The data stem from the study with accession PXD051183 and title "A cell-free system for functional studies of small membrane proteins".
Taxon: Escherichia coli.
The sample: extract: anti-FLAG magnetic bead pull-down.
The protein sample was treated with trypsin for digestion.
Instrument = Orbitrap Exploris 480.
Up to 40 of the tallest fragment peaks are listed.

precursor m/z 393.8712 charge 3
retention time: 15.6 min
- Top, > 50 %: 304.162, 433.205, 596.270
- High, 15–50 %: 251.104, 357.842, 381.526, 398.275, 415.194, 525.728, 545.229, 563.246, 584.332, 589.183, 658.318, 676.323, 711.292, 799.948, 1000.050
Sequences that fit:
  GKVIADYEER (99%)
Mods: none
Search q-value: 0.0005
Observed mass: 1178.592 Da
What each peak is:
* 304.162 = y2
* 398.275 = b4
* 415.194 = y3-H2O
* 433.205 = y3
* 584.332 = b6
* 596.270 = y4
* 711.292 = y5